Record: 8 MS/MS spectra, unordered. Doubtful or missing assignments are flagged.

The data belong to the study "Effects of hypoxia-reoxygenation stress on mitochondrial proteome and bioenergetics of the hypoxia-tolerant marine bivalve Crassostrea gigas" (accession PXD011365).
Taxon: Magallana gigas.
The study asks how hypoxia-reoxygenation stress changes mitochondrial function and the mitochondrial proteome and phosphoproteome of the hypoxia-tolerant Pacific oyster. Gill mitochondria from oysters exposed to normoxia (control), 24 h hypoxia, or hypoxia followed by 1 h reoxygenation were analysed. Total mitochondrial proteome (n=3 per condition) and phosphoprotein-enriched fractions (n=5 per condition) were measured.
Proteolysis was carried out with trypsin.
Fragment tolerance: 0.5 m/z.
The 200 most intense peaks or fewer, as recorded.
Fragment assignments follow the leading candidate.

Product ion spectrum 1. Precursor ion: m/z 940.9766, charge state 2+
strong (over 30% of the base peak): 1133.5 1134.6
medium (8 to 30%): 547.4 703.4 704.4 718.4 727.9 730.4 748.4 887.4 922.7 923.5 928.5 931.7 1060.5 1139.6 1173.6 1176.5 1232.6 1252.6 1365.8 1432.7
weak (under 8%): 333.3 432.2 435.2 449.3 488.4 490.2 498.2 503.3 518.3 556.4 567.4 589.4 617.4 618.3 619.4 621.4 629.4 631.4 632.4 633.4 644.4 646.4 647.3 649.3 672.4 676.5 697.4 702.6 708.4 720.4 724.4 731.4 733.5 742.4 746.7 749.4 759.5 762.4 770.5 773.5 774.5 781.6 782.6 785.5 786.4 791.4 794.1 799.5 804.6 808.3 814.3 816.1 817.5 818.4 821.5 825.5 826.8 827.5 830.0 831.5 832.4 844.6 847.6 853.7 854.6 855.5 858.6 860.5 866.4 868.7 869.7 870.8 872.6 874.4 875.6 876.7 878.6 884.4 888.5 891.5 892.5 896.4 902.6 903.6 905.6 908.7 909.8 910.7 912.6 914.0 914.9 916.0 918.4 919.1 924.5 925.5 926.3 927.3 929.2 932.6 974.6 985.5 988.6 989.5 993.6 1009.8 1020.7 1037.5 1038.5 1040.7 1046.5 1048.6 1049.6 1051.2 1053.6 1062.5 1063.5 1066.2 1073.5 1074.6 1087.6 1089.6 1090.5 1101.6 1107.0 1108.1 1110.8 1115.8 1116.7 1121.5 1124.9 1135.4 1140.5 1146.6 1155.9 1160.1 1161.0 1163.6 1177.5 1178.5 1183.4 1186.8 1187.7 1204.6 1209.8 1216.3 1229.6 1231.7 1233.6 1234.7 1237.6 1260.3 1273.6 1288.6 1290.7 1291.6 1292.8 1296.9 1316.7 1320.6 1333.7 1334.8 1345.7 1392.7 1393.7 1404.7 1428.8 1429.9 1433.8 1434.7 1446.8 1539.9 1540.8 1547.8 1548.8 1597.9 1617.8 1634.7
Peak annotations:
547.4 y5
923.5 y8
1139.6 y10
1252.6 y11
1365.8 y12
629.4 b6
742.4 b7
1073.5 b10
1121.5 y10-H2O
724.4 b7-H2O
825.5 b8-H2O
1617.8 b15-H2O
924.5 y8 iso1
1140.5 y10 iso1
Peptide: EASDIILTDDNFTSIVK
Chance of being right: 0.90
Not ruled out: none

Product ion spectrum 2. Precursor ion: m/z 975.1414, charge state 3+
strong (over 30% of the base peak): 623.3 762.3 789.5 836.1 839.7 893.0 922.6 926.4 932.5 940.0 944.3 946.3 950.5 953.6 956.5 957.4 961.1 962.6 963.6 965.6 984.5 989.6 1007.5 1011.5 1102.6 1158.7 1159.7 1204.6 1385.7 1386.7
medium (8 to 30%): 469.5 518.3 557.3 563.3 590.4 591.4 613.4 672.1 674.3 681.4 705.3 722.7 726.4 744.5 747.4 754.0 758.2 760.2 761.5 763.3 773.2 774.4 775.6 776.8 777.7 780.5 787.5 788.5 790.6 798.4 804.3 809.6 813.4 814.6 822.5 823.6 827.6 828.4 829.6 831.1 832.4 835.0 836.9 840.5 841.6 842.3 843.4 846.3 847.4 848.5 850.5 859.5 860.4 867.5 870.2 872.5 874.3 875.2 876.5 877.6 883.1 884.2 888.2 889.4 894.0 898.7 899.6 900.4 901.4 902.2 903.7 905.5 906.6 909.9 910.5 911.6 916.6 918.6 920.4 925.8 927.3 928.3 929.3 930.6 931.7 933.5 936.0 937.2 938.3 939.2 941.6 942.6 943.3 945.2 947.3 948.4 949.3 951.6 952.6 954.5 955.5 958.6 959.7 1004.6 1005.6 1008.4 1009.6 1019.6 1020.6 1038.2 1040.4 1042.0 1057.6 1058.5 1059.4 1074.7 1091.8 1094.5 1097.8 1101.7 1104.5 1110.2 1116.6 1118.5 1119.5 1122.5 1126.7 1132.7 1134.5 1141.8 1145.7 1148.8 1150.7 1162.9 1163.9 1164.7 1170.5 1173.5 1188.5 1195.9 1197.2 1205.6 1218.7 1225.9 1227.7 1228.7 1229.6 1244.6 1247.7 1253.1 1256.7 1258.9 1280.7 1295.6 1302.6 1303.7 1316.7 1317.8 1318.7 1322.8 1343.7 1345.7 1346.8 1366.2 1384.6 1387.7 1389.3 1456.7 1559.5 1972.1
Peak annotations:
623.3 y4
910.5 y7
1007.5 y8
1295.6 y10
789.5 y13 2+
839.7 y14 2+
1132.7 y19 2+
1218.7 y21 2+
984.5 b9
1244.6 b11
1345.7 b12
814.6 b15 2+
1150.7 b21 2+
1008.4 y8 iso1
1346.8 b12 iso1
Peptide: LIYPTADPIPYTPNAC[Carbamidomethyl]QPSTVWFDR selected as M+1
Chance of being right: 0.90
Not ruled out: none

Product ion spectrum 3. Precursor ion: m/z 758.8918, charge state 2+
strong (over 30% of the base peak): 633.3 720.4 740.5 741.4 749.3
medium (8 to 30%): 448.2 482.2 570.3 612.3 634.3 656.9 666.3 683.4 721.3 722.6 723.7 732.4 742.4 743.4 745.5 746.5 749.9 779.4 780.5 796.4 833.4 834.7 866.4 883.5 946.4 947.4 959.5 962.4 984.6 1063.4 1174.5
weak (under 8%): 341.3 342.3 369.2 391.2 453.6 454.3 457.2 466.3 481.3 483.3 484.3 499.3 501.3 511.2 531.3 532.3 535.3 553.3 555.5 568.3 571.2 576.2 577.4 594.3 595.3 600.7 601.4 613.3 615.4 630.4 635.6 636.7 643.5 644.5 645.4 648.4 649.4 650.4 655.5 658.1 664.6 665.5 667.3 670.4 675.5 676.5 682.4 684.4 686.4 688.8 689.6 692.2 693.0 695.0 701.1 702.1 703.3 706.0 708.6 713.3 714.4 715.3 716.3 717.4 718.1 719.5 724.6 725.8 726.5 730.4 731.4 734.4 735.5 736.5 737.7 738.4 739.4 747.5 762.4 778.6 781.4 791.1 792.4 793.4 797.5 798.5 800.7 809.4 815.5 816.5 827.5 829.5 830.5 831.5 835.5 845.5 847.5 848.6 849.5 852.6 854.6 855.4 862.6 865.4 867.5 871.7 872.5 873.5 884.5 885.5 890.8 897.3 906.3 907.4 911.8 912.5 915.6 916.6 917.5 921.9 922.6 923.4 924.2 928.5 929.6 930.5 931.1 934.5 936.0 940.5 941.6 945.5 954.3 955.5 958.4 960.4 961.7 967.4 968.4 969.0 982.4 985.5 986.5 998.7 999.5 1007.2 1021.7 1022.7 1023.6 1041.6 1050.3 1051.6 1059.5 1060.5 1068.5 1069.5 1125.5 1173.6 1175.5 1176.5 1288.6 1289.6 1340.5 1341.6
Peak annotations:
391.2 y3
448.2 y4
576.2 y5
633.3 y6
720.4 y7
833.4 y8
946.4 y9
1059.5 y10
1174.5 y11
457.2 b4
570.3 b5
683.4 b6
796.4 b7
883.5 b8
940.5 b9
1068.5 b10
1341.6 b13
553.3 b5-NH3
666.3 b6-NH3
779.4 b7-NH3
866.4 b8-NH3
749.3 precursor-H2O 2+
571.2 b5 iso1
634.3 y6 iso1
667.3 b6-NH3 iso1
684.4 b6 iso1
721.3 y7 iso1
797.5 b7 iso1
867.5 b8-NH3 iso1
884.5 b8 iso1
941.6 b9 iso1
947.4 y9 iso1
1060.5 y10 iso1
1069.5 b10 iso1
1175.5 y11 iso1
Peptide: NNLDILLSGQGSER selected as M+1
Chance of being right: 0.99
Not ruled out: none

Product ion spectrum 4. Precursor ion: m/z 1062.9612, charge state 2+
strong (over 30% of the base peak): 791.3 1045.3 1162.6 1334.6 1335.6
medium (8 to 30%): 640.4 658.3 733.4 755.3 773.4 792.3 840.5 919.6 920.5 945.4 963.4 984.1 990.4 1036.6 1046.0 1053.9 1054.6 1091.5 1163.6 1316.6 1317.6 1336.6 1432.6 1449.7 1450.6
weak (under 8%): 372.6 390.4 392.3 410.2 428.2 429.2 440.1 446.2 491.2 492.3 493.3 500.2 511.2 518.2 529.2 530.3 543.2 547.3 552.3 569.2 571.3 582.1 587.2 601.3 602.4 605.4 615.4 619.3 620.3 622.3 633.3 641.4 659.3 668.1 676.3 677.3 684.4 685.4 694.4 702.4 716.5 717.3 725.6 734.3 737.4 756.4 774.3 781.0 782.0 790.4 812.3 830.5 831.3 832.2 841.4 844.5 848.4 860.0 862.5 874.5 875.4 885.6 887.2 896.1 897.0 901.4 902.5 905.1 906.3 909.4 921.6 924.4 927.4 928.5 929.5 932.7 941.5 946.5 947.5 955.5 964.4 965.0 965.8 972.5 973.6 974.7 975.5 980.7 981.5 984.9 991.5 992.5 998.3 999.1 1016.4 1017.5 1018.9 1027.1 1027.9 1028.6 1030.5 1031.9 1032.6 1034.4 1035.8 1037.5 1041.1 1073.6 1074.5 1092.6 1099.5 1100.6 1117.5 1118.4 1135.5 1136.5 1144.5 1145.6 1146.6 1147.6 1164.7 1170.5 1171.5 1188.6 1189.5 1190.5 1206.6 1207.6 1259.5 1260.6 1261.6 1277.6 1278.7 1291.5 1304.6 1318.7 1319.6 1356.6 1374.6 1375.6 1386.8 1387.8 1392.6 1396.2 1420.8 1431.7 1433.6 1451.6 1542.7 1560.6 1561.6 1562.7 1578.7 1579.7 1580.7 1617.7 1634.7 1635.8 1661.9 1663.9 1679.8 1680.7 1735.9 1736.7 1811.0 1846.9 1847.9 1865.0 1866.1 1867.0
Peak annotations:
491.2 y4
733.4 y6
862.5 y7
919.6 y8
990.4 y9
1091.5 y10
1162.6 y11
1277.6 y12
1334.6 y13
1449.7 y14
1578.7 y15
1679.8 y16
840.5 y16 2+
984.1 y19 2+
547.3 b6
676.3 b7
791.3 b8
963.4 b10
1206.6 b13
1392.6 b15
1634.7 b17
901.4 y8-H2O
902.5 y8-NH3
972.5 y9-H2O
1073.6 y10-H2O
1074.5 y10-NH3
1144.5 y11-H2O
1145.6 y11-NH3
1316.6 y13-H2O
1317.6 y13-NH3
1431.7 y14-H2O
1432.6 y14-NH3
428.2 b5-H2O
529.2 b6-H2O
658.3 b7-H2O
773.4 b8-H2O
830.5 b9-H2O
831.3 b9-NH3
945.4 b10-H2O
1016.4 b11-H2O
1117.5 b12-H2O
1118.4 b12-NH3
1188.6 b13-H2O
1374.6 b15-H2O
1053.9 precursor-H2O 2+
429.2 b5-H2O iso1
492.3 y4 iso1
530.3 b6-H2O iso1
659.3 b7-H2O iso1
734.3 y6 iso1
792.3 b8 iso1
832.2 b9-NH3 iso1
920.5 y8 iso1
946.5 b10-H2O iso1
964.4 b10 iso1
973.6 y9-H2O iso1
991.5 y9 iso1
1092.6 y10 iso1
1146.6 y11-NH3 iso1
1163.6 y11 iso1
1207.6 b13 iso1
1278.7 y12 iso1
1318.7 y13-NH3 iso1
1335.6 y13 iso1
1433.6 y14-NH3 iso1
1450.6 y14 iso1
1579.7 y15 iso1
1680.7 y16 iso1
Peptide: ASGTETEN[Deamidated]GDATAGENKTENK
Chance of being right: 0.99
Not ruled out: none

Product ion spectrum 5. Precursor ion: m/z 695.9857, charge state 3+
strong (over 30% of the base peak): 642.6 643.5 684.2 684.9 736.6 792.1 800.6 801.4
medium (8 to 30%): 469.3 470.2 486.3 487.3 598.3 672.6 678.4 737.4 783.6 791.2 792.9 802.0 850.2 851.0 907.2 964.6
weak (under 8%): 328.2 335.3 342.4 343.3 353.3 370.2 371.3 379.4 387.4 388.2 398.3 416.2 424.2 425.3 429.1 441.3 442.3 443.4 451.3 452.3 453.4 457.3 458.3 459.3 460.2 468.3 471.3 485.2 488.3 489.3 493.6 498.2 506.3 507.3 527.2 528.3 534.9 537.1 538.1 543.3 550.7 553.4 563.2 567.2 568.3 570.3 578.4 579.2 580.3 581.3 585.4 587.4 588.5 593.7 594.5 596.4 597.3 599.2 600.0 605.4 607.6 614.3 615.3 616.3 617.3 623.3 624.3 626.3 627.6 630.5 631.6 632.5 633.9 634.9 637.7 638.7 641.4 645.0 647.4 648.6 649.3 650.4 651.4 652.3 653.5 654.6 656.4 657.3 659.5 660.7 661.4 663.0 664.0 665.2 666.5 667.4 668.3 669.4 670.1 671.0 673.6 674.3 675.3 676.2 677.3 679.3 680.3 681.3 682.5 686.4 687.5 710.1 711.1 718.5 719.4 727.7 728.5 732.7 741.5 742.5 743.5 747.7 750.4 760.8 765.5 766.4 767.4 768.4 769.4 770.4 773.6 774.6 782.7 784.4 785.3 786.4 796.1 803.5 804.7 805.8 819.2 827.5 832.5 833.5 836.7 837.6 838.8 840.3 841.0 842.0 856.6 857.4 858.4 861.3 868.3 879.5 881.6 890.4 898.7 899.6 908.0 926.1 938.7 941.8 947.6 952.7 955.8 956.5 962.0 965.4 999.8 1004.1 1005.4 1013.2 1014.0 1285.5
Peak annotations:
506.3 y5
742.5 y7
642.6 y12 2+
736.6 y14 2+
800.6 y15 2+
850.2 y16 2+
907.2 y17 2+
964.6 y18 2+
486.3 b5
614.3 b6
791.2 b15 2+
469.3 b5-NH3
597.3 b6-NH3
672.6 y19 3+ or b13 2+
507.3 y5 iso1
743.5 y7 iso1
Peptide: ASNNVQSTPNSEN[Deamidated]HVGNSTK
Chance of being right: 0.80
Not ruled out: ASN[Deamidated]NVQSTPNSENHVGNSTK [0.05]

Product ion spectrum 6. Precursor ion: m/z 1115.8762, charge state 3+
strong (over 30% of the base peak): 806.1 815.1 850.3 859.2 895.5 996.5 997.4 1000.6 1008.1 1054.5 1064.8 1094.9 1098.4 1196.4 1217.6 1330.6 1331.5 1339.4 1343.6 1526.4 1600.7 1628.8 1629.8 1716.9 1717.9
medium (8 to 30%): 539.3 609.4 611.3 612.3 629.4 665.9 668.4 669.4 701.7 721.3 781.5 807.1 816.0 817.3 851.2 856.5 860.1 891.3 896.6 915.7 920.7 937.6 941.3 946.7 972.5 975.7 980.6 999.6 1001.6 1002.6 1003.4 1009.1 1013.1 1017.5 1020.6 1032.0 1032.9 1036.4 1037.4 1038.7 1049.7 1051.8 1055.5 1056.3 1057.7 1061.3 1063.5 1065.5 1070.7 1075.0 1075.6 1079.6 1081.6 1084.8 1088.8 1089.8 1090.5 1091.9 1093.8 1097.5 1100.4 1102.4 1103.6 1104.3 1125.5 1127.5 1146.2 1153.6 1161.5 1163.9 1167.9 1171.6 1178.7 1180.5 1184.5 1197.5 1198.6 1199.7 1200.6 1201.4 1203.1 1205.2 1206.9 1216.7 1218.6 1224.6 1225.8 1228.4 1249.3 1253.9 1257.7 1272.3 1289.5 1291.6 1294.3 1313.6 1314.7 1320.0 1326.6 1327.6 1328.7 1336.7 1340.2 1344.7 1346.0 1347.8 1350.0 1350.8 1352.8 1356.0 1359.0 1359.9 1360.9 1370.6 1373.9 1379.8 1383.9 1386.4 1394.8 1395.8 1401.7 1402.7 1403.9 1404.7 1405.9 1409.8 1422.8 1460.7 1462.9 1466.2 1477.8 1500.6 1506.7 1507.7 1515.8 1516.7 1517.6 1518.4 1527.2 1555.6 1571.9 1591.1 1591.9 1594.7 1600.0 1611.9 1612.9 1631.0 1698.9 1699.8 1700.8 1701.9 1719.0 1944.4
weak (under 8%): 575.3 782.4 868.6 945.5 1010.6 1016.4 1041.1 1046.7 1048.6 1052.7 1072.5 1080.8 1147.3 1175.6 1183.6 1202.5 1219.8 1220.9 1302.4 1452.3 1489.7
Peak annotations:
539.3 y4
668.4 y5
895.5 y7
996.5 y8
1125.5 y9
1196.4 y10
1343.6 y11
1506.7 y12
1716.9 y14
859.2 y14 2+
915.7 y15 2+
972.5 y16 2+
1008.1 y17 2+
1064.8 y18 2+
1146.2 y19 2+
1359.0 y23 2+
941.3 b8
1054.5 b9
1217.6 b10
1330.6 b11
1401.7 b12
1515.8 b13
1628.8 b14
815.1 b14 2+
1225.8 b21 2+
1339.4 b23 2+
1403.9 b24 2+
1460.7 b25 2+
1526.4 b26 2+
1326.6 y11-NH3
1489.7 y12-NH3
611.3 b5-H2O
1037.4 b9-NH3
1313.6 b11-NH3
806.1 b14-H2O 2+
1600.0 b27 2+ or y27-H2O 2+
669.4 y5 iso1
896.6 y7 iso1
997.4 y8 iso1
1055.5 b9 iso1
1197.5 y10 iso1
1218.6 b10 iso1
1314.7 b11-NH3 iso1
1327.6 y11-NH3 iso1
1331.5 b11 iso1
1344.7 y11 iso1
1402.7 b12 iso1
1507.7 y12 iso1
1516.7 b13 iso1
1629.8 b14 iso1
1717.9 y14 iso1
Peptide: QQEQDPTNLYIANLPIYFAETNLENMFK selected as M+1
Chance of being right: 0.99
Not ruled out: none

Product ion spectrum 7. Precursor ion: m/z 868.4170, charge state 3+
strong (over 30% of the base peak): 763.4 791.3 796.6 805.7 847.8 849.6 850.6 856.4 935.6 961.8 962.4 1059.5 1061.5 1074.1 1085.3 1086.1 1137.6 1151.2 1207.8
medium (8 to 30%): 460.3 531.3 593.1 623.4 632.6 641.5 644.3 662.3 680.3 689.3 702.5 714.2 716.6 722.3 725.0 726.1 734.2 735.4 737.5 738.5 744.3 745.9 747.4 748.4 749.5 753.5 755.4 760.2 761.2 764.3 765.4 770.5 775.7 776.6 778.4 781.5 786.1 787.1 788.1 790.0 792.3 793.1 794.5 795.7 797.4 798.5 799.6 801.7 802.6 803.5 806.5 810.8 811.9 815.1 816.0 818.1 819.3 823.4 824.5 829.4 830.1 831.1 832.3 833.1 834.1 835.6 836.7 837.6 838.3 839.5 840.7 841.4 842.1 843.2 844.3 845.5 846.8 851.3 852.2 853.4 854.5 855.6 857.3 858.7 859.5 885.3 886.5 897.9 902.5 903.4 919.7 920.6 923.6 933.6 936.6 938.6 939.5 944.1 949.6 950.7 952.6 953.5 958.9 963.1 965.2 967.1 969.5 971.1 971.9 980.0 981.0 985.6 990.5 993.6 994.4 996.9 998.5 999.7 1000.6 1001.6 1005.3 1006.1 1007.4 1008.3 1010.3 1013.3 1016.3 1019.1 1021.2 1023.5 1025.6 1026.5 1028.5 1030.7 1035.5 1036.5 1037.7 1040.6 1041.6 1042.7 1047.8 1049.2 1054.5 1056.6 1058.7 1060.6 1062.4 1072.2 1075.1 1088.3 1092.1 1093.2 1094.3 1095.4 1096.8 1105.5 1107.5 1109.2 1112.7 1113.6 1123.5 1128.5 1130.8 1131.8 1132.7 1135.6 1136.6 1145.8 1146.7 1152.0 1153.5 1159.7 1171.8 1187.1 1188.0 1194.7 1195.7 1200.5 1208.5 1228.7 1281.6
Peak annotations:
460.3 y4
531.3 y5
644.3 y6
791.3 y7
938.6 y8
1025.6 y9
1153.5 y10
1281.6 y11
805.7 y14 2+
962.4 y17 2+
680.3 b6
1107.5 b10
792.3 y7 iso1
939.5 y8 iso1
1026.5 y9 iso1
Peptide: DVYQSSPSQDDVQQSFFLAEALK selected as M+1
Chance of being right: 0.98
Not ruled out: none

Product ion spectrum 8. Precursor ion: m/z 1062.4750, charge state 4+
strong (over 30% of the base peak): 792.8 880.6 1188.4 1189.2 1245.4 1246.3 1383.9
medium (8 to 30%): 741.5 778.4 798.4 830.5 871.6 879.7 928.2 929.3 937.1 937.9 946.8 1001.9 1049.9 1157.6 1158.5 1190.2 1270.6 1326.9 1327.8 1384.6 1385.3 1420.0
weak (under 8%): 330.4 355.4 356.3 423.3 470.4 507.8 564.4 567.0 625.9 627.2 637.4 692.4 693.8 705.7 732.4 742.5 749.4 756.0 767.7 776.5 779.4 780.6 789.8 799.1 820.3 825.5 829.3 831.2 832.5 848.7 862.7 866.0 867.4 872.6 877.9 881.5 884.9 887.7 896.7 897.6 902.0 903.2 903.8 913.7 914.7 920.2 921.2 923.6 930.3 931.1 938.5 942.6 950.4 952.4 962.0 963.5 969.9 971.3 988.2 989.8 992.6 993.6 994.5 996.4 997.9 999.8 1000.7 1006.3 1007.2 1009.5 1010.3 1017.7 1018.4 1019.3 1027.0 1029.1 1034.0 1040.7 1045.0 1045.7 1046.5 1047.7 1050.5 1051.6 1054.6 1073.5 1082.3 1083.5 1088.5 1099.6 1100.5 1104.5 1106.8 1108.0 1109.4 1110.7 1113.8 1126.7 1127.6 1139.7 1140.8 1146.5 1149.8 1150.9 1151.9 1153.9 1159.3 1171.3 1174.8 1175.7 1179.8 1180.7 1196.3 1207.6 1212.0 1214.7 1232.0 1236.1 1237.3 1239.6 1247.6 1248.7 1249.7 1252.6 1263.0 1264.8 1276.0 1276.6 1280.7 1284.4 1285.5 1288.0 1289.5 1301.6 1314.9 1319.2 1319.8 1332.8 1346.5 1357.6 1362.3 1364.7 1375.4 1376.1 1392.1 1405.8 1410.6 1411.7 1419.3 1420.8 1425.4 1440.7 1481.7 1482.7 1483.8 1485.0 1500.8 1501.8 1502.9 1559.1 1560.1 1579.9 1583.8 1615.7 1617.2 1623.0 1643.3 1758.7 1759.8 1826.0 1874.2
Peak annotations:
1188.4 y22 2+
792.8 y22 3+
1245.4 y23 2+
830.5 y23 3+
1326.9 y24 2+
1383.9 y25 2+
946.8 y26 3+
1157.6 y31 3+
423.3 b4
778.4 b7
1481.7 b13
741.5 b13 2+
798.4 b14 2+
1758.7 b15
879.7 b15 2+
937.1 b16 2+
779.4 b7 iso1
1759.8 b15 iso1
Peptide: GHVEPEEPQEDYANYNPDQNEEESSVNKN[Deamidated]GLSIADSLK
Chance of being right: 0.70
Not ruled out: none